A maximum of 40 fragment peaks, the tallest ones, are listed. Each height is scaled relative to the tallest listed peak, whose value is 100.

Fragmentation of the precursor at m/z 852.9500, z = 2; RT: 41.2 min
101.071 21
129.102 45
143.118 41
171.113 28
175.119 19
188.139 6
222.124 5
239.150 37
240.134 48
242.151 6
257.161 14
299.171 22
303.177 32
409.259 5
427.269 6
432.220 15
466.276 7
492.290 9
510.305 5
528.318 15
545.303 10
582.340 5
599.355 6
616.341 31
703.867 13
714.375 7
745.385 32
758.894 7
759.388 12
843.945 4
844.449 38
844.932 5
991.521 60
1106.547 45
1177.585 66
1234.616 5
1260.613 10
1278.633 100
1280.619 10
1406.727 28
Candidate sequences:
  GLQKTADFVEAIEGAR, probability 99%
Modified residues: none; Molecular formula: C74H121N21O25; Mass error: +0.7 ppm; Explained intensity: 79%; Measured neutral mass: 1703.885 Da; Order taken from the database: G1-L2, G14-A15
Annotation:
101.071 21 immonium Q
129.102 45 ?
143.118 41 a(2)
171.113 28 b(2)
175.119 19 y(1)
188.139 6 ?
222.124 5 ?
239.150 37 ?
240.134 48 ?
242.151 6 int. LQ
257.161 14 int. QK
299.171 22 b(3)
303.177 32 y(3)
409.259 5 b(4)-H2O
427.269 6 b(4)
432.220 15 y(4)
466.276 7 ?
492.290 9 ?
510.305 5 b(5)-H2O
528.318 15 b(5)
545.303 10 y(5)
582.340 5 ?
599.355 6 b(6)
616.341 31 y(6)
703.867 13 y(13) 2+
714.375 7 b(7)
745.385 32 y(7)
758.894 7 y(14)-H2O 2+
759.388 12 y(14)-NH3 2+
843.945 4 p-H2O 2+
844.449 38 y(8)
844.932 5 ?
991.521 60 y(9)
1106.547 45 y(10)
1177.585 66 y(11)
1234.616 5 ?
1260.613 10 y(12)-H2O
1278.633 100 y(12)
1280.619 10 ?
1406.727 28 y(13)

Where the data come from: The sample: run type: standard. Which fragmentation method? HCD. The sample consists of synthetic peptides.